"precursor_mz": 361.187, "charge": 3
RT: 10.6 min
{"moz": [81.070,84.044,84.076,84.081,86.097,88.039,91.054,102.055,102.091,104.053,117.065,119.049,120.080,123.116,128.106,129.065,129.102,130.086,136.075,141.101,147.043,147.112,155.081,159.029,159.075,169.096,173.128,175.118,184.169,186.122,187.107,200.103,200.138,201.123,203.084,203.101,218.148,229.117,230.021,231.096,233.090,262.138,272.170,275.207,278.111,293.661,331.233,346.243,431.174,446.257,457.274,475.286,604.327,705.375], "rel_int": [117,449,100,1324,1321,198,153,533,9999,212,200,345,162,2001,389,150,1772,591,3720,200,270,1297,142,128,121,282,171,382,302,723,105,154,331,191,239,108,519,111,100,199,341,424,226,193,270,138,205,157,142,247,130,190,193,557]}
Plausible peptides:
- YNVTEEAKK (confidence 99%)
Molecular formula: C47H76N12O17
Monoisotopic mass: 1080.5451 Da
Explained intensity: 35%
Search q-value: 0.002
Protein: Uncharacterized protein (NITMOv2_3986, A0A0K2GHD6)
Location: 290-298
Residues the ladder does not order: Y1-N2
Annotated peaks: 136.075 is imm. Y | 129.102 is y1-H2O+ | 84.081 is imm. K-NH3 | 147.112 is y1+ | 130.086 is y1-NH3+ | 705.375 is y6+ | 102.055 is imm. E | 84.044 is imm. E-H2O | 278.111 is b2+ | 604.327 is y5+ | 275.207 is y2+ | 475.286 is y4+ | 346.243 is y3+ | 431.174 is internal-TEEA | 293.661 is y5-H2O++ | 457.274 is y4-H2O+

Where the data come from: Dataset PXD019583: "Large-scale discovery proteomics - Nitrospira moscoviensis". Sample origin: Nitrospira moscoviensis. Recorded for this sample: run type: fraction series; strain: M-1; genome: NZ_CP011801.1; material: cells; medium: NOB mineral salts medium with nitrite; setting: membrane bioreactor, steady state; extract: soluble protein fraction, high pH reversed-phase fractionated; fraction: high pH fraction 1. Protein digestion was performed with trypsin. The experiment used Q Exactive as its mass spectrometer.